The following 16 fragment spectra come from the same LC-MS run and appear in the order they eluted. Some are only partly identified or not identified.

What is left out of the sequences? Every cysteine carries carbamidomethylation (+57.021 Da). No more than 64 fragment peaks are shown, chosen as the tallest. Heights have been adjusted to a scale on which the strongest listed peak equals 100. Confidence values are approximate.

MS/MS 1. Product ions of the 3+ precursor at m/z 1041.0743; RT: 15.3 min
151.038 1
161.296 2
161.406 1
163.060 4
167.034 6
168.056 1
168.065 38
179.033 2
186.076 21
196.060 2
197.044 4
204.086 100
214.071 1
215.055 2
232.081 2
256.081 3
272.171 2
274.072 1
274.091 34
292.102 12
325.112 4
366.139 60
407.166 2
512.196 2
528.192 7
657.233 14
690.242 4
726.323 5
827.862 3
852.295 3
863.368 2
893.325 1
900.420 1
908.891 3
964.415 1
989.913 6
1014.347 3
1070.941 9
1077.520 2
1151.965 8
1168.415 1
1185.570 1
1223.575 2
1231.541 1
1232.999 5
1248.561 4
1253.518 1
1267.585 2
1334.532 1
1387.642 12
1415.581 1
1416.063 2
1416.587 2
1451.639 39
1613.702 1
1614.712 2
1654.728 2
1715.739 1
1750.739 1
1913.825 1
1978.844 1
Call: ANVTSENNM(ox)PR carrying about 1873 Da of N-glycan of unsettled composition
Assignment confidence: 90%
Ions assigned: 204.086 = HexNAc; 366.139 = HexHexNAc; 1451.639 = Y1; 168.065 = HexNAc-2H2O; 274.091 = NeuAc-H2O; 186.076 = HexNAc-H2O; 657.233 = HexHexNAcNeuAc; 292.102 = NeuAc; 1070.941 = Y5^2; 528.192 = Hex2HexNAc; 989.913 = Y4^2; 726.323 = Y1^2; 1248.561 = Y0; 827.862 = Y2^2; 908.891 = Y3^2; 1654.728 = Y2; 863.368 = y7; 272.171 = y2; 964.415 = y8; 900.420 = y8-CH4SO; 1978.844 = Y4

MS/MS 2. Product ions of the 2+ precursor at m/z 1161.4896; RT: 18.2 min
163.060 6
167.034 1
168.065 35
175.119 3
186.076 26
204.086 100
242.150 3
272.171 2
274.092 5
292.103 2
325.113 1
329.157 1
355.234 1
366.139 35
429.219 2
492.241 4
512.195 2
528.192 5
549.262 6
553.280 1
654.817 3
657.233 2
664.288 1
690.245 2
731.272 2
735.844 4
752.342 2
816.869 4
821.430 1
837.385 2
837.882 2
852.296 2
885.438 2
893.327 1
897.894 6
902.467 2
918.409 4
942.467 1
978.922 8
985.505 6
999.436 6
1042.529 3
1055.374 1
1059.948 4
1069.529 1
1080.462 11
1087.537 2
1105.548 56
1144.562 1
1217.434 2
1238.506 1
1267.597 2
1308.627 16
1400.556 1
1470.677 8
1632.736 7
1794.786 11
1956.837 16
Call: no reliable match

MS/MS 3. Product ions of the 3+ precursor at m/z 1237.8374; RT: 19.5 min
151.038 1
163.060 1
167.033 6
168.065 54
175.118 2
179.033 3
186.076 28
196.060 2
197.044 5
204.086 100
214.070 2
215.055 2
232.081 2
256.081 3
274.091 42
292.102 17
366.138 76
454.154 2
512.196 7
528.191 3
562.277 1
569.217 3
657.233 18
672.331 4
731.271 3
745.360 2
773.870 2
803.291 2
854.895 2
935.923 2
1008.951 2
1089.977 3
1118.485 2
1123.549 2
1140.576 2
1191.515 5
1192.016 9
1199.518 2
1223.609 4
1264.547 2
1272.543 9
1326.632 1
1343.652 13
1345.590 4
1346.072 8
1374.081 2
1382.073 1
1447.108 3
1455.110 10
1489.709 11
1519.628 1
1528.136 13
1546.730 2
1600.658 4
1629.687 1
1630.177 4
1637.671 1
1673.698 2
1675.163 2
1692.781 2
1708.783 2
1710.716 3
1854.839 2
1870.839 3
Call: unknown

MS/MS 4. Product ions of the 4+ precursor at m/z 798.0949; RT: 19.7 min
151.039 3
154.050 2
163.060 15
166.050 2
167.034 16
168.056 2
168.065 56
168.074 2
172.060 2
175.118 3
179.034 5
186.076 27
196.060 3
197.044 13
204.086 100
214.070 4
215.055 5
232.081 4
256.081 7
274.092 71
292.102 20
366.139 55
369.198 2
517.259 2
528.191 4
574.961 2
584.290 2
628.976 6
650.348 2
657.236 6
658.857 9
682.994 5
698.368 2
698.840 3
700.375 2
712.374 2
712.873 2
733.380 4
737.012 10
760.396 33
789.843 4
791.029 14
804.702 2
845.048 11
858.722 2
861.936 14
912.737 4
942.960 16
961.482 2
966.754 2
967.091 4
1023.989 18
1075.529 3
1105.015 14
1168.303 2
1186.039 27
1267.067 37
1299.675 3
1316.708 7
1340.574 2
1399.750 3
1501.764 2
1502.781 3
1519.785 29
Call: KLN(HexNAc3Hex6NeuAc1)YTLSQGHR
Assignment confidence: 90%
Chemical formula: C128H209N23O70 | Calculated mass: 3188.3502 Da | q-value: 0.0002 | Stretches of unproven order: K1-L2, Y4-L6, S7-Q8, G9-H10
Ions assigned: 204.086 = HexNAc; 274.092 = NeuAc-H2O; 168.065 = HexNAc-2H2O; 366.139 = HexHexNAc; 760.396 = Y1^2; 1519.785 = Y1; 186.076 = HexNAc-H2O; 292.102 = NeuAc; 1023.989 = Y4^2; 942.960 = Y3^2; 1105.015 = Y5^2; 861.936 = Y2^2; 737.012 = Y5^3; 658.857 = Y0^2; 1316.708 = Y0; 657.236 = HexHexNAcNeuAc; 628.976 = Y3^3; 682.994 = Y4^3; 528.191 = Hex2HexNAc; 175.118 = y1; 1075.529 = y9; 574.961 = Y2^3; 961.482 = y8; 584.290 = y5; 369.198 = y3

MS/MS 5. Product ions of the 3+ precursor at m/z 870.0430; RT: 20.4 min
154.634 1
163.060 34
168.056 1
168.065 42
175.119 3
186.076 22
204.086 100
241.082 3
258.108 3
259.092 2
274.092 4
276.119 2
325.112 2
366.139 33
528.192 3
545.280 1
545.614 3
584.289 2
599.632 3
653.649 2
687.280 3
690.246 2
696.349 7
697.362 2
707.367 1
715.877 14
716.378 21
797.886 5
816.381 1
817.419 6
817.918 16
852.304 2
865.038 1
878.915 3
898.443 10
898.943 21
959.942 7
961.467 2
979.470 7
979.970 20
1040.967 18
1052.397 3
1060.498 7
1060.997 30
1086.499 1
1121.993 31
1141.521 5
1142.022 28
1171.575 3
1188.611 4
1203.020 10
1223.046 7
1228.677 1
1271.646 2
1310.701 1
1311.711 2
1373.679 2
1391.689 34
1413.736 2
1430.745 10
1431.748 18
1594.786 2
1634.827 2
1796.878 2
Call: LN(HexNAc3Hex5)YTLSQGHR
Assignment confidence: 90%
Chemical formula: C105H170N20O56 | Calculated mass: 2607.1070 Da | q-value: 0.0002 | Stretches of unproven order: L1-N2, Y3-T4, S6-H9
Ions assigned: 204.086 = HexNAc; 168.065 = HexNAc-2H2O; 1391.689 = Y1; 366.139 = HexHexNAc; 186.076 = HexNAc-H2O; 1040.967 = Y5^2; 696.349 = Y1^2; 959.942 = Y4^2; 797.886 = Y2^2; 1188.611 = Y0; 878.915 = Y3^2; 528.192 = Hex2HexNAc; 175.119 = y1; 1594.786 = Y2; 697.362 = y6; 584.289 = y5; 961.467 = y8

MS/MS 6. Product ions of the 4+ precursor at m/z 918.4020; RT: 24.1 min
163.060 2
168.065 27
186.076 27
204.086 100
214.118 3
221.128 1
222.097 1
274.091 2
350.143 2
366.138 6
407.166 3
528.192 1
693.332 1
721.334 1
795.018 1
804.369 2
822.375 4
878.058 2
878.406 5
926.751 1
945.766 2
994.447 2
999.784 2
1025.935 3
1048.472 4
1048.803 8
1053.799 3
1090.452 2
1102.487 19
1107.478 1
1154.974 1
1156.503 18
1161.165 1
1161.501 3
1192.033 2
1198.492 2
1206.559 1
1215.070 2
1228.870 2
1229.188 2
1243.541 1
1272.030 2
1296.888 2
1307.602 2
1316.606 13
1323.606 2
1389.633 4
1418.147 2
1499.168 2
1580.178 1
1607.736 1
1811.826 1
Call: no confident match

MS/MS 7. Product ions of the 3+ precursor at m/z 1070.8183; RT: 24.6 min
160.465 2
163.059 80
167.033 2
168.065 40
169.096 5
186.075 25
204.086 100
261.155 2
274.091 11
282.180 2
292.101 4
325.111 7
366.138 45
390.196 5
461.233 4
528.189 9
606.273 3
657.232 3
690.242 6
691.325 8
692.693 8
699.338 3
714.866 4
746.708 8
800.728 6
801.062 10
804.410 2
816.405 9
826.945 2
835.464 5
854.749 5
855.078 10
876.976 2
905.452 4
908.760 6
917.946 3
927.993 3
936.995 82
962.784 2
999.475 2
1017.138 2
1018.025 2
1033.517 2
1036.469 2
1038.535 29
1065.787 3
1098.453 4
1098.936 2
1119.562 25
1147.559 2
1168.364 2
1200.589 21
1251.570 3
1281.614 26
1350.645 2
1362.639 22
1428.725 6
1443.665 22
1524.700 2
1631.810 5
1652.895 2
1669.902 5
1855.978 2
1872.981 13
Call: KIPAINQTITEANEK plus an N-glycan near 1541 Da; its composition is open
Assignment confidence: 90%
Ions assigned: 204.086 = HexNAc; 936.995 = Y1^2; 366.138 = HexHexNAc; 168.065 = HexNAc-2H2O; 1038.535 = Y2^2; 1281.614 = Y5^2; 1119.562 = Y3^2; 186.075 = HexNAc-H2O; 1200.589 = Y4^2; 1872.981 = Y1; 855.078 = Y5^3 iso1; 801.062 = Y4^3 iso1; 528.189 = Hex2HexNAc; 746.708 = Y3^3; 691.325 = y6; 692.693 = Y2^3; 1428.725 = y13; 800.728 = Y4^3; 854.749 = Y5^3; 169.096 = int(PA); 1669.902 = Y0; 390.196 = y3; 905.452 = y8; 714.866 = y13^2; 461.233 = y4; 282.180 = int(IPA); 1033.517 = y9; 1147.559 = y10; 804.410 = y7

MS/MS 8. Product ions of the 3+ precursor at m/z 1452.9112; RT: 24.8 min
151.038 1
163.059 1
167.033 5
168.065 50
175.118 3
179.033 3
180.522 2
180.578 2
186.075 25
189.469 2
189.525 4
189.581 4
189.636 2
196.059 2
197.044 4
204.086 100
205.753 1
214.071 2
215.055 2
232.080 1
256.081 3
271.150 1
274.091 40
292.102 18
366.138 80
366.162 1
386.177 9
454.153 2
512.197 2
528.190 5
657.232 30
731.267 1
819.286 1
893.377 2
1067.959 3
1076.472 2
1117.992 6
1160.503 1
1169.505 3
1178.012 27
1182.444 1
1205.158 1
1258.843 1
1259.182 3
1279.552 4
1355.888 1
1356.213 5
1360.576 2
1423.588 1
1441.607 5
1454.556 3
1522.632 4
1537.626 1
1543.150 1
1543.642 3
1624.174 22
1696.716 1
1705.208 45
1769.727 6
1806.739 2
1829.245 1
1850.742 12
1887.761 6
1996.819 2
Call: RNDAGSYECEIQNPASANR plus an N-glycan near 2205 Da; its composition is open
Assignment confidence: 90%
Ions assigned: 204.086 = HexNAc; 366.138 = HexHexNAc; 168.065 = HexNAc-2H2O; 274.091 = NeuAc-H2O; 657.232 = HexHexNAcNeuAc; 1178.012 = Y1^2; 186.075 = HexNAc-H2O; 292.102 = NeuAc; 386.177 = b3; 1441.607 = Y4^2; 528.190 = Hex2HexNAc; 1522.632 = Y5^2; 1279.552 = Y2^2; 175.118 = y1; 1360.576 = Y3^2; 1076.472 = Y0^2; 893.377 = b8; 1537.626 = b13; 271.150 = b2; 1182.444 = b10; 1423.588 = b12

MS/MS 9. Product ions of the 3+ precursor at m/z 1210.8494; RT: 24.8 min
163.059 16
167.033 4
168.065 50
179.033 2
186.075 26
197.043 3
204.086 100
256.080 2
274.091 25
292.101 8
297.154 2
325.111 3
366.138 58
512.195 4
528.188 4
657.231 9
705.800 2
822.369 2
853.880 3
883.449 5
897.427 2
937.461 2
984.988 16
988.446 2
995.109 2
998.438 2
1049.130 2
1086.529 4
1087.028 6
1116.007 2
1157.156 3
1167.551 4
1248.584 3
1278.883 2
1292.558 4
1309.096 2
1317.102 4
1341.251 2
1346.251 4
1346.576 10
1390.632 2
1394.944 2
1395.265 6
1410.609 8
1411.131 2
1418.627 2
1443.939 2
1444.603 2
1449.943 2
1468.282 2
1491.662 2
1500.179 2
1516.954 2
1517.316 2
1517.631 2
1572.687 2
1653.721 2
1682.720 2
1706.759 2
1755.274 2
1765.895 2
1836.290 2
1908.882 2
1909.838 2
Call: no reliable match

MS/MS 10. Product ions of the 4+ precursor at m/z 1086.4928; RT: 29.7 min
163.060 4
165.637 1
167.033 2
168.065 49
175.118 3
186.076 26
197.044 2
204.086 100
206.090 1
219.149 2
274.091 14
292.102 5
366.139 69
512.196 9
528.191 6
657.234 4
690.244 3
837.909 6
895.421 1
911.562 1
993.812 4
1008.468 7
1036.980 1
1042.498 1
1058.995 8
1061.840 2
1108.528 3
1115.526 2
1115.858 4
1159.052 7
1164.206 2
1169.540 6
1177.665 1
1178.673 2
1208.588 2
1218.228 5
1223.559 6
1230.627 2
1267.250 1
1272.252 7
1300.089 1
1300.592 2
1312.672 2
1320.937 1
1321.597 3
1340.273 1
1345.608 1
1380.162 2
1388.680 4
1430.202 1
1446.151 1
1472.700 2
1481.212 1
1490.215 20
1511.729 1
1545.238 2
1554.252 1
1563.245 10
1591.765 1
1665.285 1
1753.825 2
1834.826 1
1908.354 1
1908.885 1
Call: FVNVTVTPEDQCRPNNVCTGVLTR plus an N-glycan near 1566 Da; its composition is open, taking the precursor as the M+1 isotope peak
Assignment confidence: 90%
Ions assigned: 204.086 = HexNAc; 366.139 = HexHexNAc; 168.065 = HexNAc-2H2O; 186.076 = HexNAc-H2O; 1490.215 = Y1^2; 1563.245 = Y1+Fuc^2; 512.196 = HexHexNAcFuc; 1058.995 = y18^2; 1159.052 = y20^2; 1008.468 = y17^2; 528.191 = Hex2HexNAc; 1169.540 = Y4^3; 1223.559 = Y5^3; 837.909 = y14^2; 1388.680 = Y0^2; 993.812 = Y1^3; 1115.858 = Y3^3 iso1; 175.118 = y1; 1108.528 = y19^2; 219.149 = a2; 1230.627 = y11; 1115.526 = Y3^3; 1208.588 = y21^2; 1042.498 = Y1+Fuc^3; 1591.765 = Y2^2; 1834.826 = Y5^2; 895.421 = y15^2

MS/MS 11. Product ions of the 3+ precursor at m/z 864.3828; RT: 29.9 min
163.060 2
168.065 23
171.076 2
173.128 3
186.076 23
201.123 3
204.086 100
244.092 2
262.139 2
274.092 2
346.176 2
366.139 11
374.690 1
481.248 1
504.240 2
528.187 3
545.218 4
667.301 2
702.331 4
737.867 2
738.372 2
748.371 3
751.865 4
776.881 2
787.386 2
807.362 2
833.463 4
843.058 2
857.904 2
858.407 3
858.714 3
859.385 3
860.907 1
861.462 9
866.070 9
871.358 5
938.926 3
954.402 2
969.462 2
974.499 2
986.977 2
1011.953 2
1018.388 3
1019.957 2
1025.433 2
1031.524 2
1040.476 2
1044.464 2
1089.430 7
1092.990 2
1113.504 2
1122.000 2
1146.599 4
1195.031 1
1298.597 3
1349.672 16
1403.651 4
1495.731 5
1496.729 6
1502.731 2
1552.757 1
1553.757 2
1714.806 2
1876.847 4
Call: unknown

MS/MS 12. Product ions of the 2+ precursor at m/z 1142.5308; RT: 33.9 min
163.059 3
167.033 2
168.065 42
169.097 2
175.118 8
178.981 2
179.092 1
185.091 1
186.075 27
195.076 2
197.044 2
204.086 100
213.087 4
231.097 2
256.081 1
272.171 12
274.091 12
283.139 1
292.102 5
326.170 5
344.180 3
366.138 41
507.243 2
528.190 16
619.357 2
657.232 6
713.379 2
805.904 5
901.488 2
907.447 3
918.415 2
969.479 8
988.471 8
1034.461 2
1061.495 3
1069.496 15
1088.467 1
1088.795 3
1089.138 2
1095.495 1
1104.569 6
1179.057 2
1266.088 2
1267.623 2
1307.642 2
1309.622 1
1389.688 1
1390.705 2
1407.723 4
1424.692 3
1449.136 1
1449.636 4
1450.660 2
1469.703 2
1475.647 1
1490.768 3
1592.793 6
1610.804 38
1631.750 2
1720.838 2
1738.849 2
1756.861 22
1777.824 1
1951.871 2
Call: ETIYPNASLLMR carrying about 876 Da of N-glycan of unsettled composition
Assignment confidence: 90%
Ions assigned: 204.086 = HexNAc; 168.065 = HexNAc-2H2O; 366.138 = HexHexNAc; 1610.804 = Y1; 186.075 = HexNAc-H2O; 1756.861 = Y1+Fuc; 528.190 = Hex2HexNAc; 1069.496 = Y4^2; 175.118 = y1; 988.471 = Y3^2; 326.170 = b3-H2O; 805.904 = Y1^2; 1407.723 = Y0; 213.087 = b2-H2O; 344.180 = b3; 907.447 = Y2^2; 231.097 = b2; 619.357 = y5; 507.243 = b4; 901.488 = y8; 283.139 = int(PNA)

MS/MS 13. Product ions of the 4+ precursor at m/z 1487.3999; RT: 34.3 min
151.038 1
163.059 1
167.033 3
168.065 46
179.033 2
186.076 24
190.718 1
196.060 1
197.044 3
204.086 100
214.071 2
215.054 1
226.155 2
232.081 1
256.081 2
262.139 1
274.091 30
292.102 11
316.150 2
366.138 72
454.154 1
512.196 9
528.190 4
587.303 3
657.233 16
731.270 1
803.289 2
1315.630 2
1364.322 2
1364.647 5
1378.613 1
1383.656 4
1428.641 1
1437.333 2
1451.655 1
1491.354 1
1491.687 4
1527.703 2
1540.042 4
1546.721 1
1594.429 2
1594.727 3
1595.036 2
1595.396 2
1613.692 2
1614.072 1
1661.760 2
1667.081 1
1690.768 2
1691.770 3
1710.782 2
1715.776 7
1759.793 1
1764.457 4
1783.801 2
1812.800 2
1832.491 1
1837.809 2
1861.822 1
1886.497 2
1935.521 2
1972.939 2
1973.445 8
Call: unknown

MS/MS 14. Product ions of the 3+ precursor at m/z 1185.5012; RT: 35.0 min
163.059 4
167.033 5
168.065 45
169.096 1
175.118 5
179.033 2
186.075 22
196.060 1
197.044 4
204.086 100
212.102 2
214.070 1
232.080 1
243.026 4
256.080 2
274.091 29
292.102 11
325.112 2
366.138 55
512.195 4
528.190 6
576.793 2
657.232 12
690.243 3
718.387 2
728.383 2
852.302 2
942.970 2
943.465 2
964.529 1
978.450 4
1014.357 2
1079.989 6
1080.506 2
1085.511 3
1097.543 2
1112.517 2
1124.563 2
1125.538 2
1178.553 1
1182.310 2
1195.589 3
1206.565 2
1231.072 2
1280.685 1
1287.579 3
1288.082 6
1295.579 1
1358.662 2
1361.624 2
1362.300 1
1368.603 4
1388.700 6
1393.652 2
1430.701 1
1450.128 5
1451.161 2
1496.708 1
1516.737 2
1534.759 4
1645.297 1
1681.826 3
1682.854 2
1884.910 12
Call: not identified

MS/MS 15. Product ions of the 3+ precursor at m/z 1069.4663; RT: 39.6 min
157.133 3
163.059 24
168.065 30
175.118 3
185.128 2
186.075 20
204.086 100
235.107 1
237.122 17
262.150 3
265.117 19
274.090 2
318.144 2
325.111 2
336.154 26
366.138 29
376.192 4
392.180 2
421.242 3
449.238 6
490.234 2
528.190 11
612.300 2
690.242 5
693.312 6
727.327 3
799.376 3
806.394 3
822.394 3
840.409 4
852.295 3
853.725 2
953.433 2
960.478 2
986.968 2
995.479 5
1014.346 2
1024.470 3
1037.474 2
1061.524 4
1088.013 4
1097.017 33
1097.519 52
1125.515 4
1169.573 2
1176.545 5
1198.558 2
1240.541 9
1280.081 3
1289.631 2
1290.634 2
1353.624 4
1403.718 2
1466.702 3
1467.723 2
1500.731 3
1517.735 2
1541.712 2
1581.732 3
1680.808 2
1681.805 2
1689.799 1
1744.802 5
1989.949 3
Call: TYAIYDLLDTAM(ox)INNSR plus an N-glycan near 1216 Da; its composition is open
Assignment confidence: 90%
Ions assigned: 204.086 = HexNAc; 1097.519 = Y1^2 iso1; 1097.017 = Y1^2; 168.065 = HexNAc-2H2O; 366.138 = HexHexNAc; 336.154 = b3; 186.075 = HexNAc-H2O; 265.117 = b2; 237.122 = a2; 528.190 = Hex2HexNAc; 449.238 = b4; 995.479 = Y0^2; 376.192 = y3; 840.409 = b7; 175.118 = y1; 822.394 = b7-H2O; 157.133 = int(AI-CO); 262.150 = y2; 1500.731 = b13; 727.327 = b6; 421.242 = a4; 1989.949 = Y0; 799.376 = Y2^3; 1198.558 = Y2^2; 392.180 = int(IYD); 490.234 = y4; 1169.573 = b10; 318.144 = b3-H2O; 612.300 = b5; 185.128 = int(AI); 1541.712 = y13; 235.107 = int(YA)

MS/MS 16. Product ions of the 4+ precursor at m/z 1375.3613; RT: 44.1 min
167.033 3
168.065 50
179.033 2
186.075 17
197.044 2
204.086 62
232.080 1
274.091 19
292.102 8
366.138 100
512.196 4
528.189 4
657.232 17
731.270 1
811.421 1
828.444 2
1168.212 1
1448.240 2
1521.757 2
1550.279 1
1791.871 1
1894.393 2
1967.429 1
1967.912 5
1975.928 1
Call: none found

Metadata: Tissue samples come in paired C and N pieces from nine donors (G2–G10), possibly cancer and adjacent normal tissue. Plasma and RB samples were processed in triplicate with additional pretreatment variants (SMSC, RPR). Cleavage enzyme: trypsin. The fragments were produced by HCD.